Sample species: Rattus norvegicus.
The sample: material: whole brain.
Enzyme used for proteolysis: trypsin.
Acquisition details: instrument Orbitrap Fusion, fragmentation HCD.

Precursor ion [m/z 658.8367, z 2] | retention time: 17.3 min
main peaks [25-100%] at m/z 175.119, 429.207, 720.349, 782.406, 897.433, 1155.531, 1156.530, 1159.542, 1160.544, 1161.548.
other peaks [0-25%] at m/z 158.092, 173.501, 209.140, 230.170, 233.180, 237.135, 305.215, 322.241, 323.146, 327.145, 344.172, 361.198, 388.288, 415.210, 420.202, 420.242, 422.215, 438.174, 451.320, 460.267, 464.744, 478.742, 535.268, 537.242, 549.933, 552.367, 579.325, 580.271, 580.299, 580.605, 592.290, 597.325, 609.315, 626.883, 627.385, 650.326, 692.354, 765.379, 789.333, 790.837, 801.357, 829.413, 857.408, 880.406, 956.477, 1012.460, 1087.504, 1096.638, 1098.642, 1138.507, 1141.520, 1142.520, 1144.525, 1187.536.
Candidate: (tmtpro)-DDGQHVWR [99%]
PTMs: a TMTpro tag on the N-terminus | Chemical formula: C51[13C]7H86N16[15N]2O17 | Theoretical neutral mass: 1315.6594 Da | Precursor mass error: -0.4 ppm | Bond coverage: 7 of 7 | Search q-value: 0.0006 | Observed mass: 1315.659 Da | Residues the ladder does not order: none
Labelled peaks:
| m/z | ion |
|---|---|
| 175.119 | y1 |
| 361.198 | y2 |
| 460.267 | y3 |
| 597.325 | y4 |
| 782.406 | y6 |
| 897.433 | y7 |
| 420.242 | b1 |
| 535.268 | b2 |
| 592.290 | b3 |
| 720.349 | b4 |
| 857.408 | b5 |
| 429.207 | b5(2+) |
| 956.477 | b6 |
| 478.742 | b6(2+) |
| 158.092 | y1-NH3 |
| 344.172 | y2-NH3 |
| 580.299 | y4-NH3 |
| 765.379 | y6-NH3 |
| 880.406 | y7-NH3 |
| 420.202 | b5-H2O(2+) |
| 692.354 | a4 |
| 829.413 | a5 |
| 650.326 | prec-NH3(2+) |
| 209.140 | internal HV-CO |
| 237.135 | internal HV |
| 323.146 | internal GQH |
| 422.215 | internal GQHV |
| 438.174 | internal DGQH |
| 305.215 | whole tag |